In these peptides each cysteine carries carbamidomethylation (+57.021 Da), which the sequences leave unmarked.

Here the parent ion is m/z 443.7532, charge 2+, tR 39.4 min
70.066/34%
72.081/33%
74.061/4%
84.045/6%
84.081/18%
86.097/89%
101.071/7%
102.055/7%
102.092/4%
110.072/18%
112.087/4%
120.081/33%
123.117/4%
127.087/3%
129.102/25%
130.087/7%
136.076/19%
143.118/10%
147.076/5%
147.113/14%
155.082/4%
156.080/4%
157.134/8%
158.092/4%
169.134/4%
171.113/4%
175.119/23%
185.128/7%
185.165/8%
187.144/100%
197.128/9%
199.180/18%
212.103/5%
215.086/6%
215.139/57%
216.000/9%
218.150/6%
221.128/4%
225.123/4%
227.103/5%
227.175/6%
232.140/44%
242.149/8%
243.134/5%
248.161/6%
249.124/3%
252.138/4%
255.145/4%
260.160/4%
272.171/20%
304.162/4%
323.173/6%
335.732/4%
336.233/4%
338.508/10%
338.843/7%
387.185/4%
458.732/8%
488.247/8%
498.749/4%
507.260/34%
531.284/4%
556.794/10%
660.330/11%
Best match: ILENIER (0.80) / IIEGGAAQK (0.05)
More than one sequence is compatible with the scan.
Observed mass: 885.492 Da
Assignments for the first candidate:
175.12,y1
304.16,y2
531.28,y4
660.33,y5
227.18,b2
158.09,y1-NH3
199.18,a2
84.05,immonium E-H2O
86.10,immonium L/I
102.06,immonium E
112.09,immonium R-NH3

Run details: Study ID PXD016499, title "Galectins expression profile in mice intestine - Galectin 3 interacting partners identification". Sample origin: Mus musculus. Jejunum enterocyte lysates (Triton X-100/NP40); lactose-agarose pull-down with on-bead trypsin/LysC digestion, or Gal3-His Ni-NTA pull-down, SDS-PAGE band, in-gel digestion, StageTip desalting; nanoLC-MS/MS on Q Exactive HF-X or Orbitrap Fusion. Conditions of this sample: strain: C57BL/6; material: jejunum enterocytes. The protease here was trypsin. Fragmentation was done with HCD.